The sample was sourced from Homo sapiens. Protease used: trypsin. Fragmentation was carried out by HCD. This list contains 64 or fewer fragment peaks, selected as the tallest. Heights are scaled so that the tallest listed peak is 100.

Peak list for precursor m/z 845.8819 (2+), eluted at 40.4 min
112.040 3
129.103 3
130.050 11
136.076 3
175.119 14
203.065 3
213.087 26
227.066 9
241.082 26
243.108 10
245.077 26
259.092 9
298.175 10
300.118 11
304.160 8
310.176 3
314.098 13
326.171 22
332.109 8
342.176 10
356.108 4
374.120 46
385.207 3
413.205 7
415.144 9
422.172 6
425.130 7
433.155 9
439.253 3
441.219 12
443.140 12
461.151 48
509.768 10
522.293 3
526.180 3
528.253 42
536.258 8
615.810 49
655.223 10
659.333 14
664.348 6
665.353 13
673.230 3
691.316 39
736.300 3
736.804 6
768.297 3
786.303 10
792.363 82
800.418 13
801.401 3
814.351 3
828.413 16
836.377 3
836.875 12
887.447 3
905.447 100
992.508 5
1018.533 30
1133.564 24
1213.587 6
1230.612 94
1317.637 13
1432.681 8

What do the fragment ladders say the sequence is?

Neutral precursor mass: 1689.749 Da, from m/z 845.8819 at charge 2+.

Start at 19.018 (water plus a proton) and follow the y series from the C-terminus:
y1 175.119: +156.101 = R
y2 304.160: +129.041 = E
y3 441.219: +137.059 = H
y4 528.253: +87.034 = S
y5 691.316: +163.063 = Y
y6 792.363: +101.047 = T
y7 905.447: +113.084 = L/I
y8 1018.533: +113.086 = L/I
y9 1133.564: +115.031 = D
y10 1230.612: +97.048 = P
y11 1317.637: +87.025 = S
y12 1432.681: +115.044 = D
Mass difference, last y ion to MH+: 258.08 = tentatively E + E

b ions in order from the N-terminus, measured from a proton (1.007):
b1 130.050: +129.043 = tentatively E
b2 259.092: +129.042 = E
b3 374.120: +115.028 = D
b4 461.151: +87.031 = S
b6 673.230: +212.079 = possibly D + P (order not shown)

From these steps alone: <gap 129.043>EDSPDLLTYSHER. Read L as L or I.

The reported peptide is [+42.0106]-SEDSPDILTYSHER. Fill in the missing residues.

- [+42.0106]-S: calculated 129.043, observed 129.043
The whole peptide comes to 1689.748 Da, against 1689.749 measured.

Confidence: firm, 99%
Matched peaks: y1 = 175.12 | y2 = 304.16 | y3 = 441.22 | y4 = 528.25 | y5 = 691.32 | y6 = 792.36 | y7 = 905.45 | y8 = 1018.53 | y8^2 = 509.77 | y9 = 1133.56 | y10 = 1230.61 | y10^2 = 615.81 | y11 = 1317.64 | y11^2 = 659.33 | y12 = 1432.68 | b1 = 130.05 | b2 = 259.09 | b3 = 374.12 | b4 = 461.15 | b6 = 673.23 | y10-NH3 = 1213.59 | b2-H2O = 241.08 | b3-H2O = 356.11 | b4-H2O = 443.14 | b6-H2O = 655.22 | b7-H2O = 768.30 | a4 = 433.16 | precursor-H2O^2 = 836.88 | internal DS = 203.07 | internal PD = 213.09 | internal ED-H2O = 227.07 | internal ED = 245.08 | internal DSP = 300.12 | internal EDS-H2O = 314.10 | internal PDI = 326.17 | internal EDS = 332.11 | internal SPDI = 413.21 | internal DSPD = 415.14 | internal PDIL = 439.25 | immonium Y = 136.08